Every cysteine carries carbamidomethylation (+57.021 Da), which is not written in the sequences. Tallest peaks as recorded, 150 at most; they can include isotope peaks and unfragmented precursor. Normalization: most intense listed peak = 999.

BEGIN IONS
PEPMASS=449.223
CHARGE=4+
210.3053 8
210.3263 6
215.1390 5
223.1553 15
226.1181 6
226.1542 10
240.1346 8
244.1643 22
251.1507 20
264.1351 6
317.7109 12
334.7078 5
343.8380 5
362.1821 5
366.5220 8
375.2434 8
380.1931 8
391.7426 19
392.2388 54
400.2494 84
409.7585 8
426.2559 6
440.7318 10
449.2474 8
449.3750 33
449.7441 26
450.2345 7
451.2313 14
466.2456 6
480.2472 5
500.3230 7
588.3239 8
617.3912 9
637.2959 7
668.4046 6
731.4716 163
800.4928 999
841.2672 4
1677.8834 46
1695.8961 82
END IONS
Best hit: HLEAADKGHS[Phospho]PAQKPK
ID confidence: 60%
Next best: none of these 40%
Precursor neutral mass: 1792.863 Da
Fragment ions: 223.1553 (a(2)), 226.1181 (b(4)(2+)), 226.1542 (y(2)-H2O), 244.1643 (y(2)), 251.1507 (b(2)), 334.7078 (y(6)(2+)), 343.8380 (y(9)(3+)), 362.1821 (b(3)-H2O), 380.1931 (b(3)), 451.2313 (b(4)), 480.2472 (b(9)(2+)), 500.3230 (y(4)), 637.2959 (b(6)), 668.4046 (y(6))

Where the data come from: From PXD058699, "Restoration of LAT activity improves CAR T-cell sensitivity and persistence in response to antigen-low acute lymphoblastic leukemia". The sample was prepared from Homo sapiens. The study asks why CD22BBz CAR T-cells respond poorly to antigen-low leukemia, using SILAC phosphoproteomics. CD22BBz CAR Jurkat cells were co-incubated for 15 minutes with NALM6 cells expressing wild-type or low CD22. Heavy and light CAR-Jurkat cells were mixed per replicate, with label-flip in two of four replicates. The digestion used trypsin. The instrument was Q Exactive HF-X. The software merged each recognised isotope cluster into one peak at charge 1.